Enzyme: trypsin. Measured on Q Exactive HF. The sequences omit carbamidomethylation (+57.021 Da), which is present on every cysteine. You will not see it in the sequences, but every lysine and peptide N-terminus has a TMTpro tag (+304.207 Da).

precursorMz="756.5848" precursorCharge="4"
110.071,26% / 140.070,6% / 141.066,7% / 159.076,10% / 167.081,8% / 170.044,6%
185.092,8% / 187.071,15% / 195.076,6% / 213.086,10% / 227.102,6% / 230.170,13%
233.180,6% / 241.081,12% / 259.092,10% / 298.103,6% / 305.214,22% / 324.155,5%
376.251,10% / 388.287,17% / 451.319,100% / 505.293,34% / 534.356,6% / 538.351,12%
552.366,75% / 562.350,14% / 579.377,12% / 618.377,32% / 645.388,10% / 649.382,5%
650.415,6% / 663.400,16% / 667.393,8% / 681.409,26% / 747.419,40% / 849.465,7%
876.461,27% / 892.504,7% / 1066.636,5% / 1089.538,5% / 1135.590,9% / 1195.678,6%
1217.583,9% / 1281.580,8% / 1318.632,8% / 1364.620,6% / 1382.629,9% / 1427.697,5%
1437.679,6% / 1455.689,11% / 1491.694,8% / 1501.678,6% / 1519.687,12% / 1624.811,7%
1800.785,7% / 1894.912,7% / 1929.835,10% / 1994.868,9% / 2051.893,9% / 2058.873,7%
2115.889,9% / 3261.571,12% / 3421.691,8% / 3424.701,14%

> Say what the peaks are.
y1: 451.319
y2: 552.366
b4: 747.419
b2: 505.293
b3: 618.377
b5: 876.461
y3: 681.409
imm H: 110.071
cleaved tag: 305.214
y3-H2O: 663.400
int EG: 187.071
int EE-H2O: 241.081
b10: 1519.687
b10-CH4SO: 1455.689
b1: 376.251
b14-H3PO4: 1929.835
int EG-CO: 159.076
int EE: 259.092
b8-CH4SO: 1217.583
b16-H3PO4: 2115.889
b9: 1382.629
b9-CH4SO: 1318.632
a10: 1491.694
b8: 1281.580
y5-H2O: 849.465
b15-H3PO4: 2058.873
b13-H3PO4: 1800.785
b10-H2O: 1501.678
y2-H2O: 534.356
b9-H2O: 1364.620

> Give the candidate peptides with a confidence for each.
AELEEM[Oxidation]EETHPS[Phospho]DEEGEETK
Certainty: probable, 95%

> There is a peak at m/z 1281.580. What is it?
m/z 1281.580 represents b8, namely the first 8 residues (AELEEMEE), charge 1+.